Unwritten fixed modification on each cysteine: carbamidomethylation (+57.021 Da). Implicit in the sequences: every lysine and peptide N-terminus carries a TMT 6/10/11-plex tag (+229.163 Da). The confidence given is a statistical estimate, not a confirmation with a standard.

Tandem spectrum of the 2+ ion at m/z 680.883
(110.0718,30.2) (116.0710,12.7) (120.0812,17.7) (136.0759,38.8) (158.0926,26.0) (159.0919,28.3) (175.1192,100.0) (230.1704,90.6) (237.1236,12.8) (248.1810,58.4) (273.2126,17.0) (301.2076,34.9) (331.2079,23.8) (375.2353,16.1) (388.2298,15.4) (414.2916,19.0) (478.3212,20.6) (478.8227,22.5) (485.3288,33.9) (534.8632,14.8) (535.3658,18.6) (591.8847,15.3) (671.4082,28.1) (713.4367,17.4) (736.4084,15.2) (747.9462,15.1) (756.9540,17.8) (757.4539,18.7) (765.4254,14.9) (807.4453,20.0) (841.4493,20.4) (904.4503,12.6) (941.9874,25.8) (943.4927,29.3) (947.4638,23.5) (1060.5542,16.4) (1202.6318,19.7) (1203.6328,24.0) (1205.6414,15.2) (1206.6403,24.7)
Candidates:
  AIAWWESLR 99%
Mods: only the fixed ones
Elemental formula: C62[13C]4H98N15[15N]O15
Explained intensity: 40%
Taxon: Synechococcus elongatus
Order taken from the database: W5-E6, S7-L8
Explained peaks:
(110.0718,30.2)(n/a) (116.0710,12.7)(n/a) (120.0812,17.7)(n/a) (136.0759,38.8)(n/a) (158.0926,26.0)(y1-NH3) (159.0919,28.3)(W immonium) (175.1192,100.0)(y1) (230.1704,90.6)(intact tag) (237.1236,12.8)(n/a) (248.1810,58.4)(n/a) (273.2126,17.0)(a1) (301.2076,34.9)(b1) (331.2079,23.8)(n/a) (375.2353,16.1)(y3) (388.2298,15.4)(n/a) (414.2916,19.0)(b2) (478.3212,20.6)(n/a) (478.8227,22.5)(n/a) (485.3288,33.9)(b3) (534.8632,14.8)(n/a) (535.3658,18.6)(n/a) (591.8847,15.3)(n/a) (671.4082,28.1)(b4) (713.4367,17.4)(n/a) (736.4084,15.2)(n/a) (747.9462,15.1)(n/a) (756.9540,17.8)(n/a) (757.4539,18.7)(n/a) (765.4254,14.9)(n/a) (807.4453,20.0)(n/a) (841.4493,20.4)(n/a) (904.4503,12.6)(n/a) (941.9874,25.8)(n/a) (943.4927,29.3)(n/a) (947.4638,23.5)(n/a) (1060.5542,16.4)(y8) (1202.6318,19.7)(n/a) (1203.6328,24.0)(n/a) (1205.6414,15.2)(n/a) (1206.6403,24.7)(n/a)

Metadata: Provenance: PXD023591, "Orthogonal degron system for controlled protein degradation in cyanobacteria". Species sampled: Synechococcus elongatus PCC 7942 = FACHB-805. Sample details: strain: PCC 7942; method: TMT labelling, nanoLC-MS/MS Q Exactive HF-X, HCD DDA; mixed conditions: uninduced, 2 h induced, 4 h induced degron system (3 replicates each). Proteolytic enzyme: trypsin.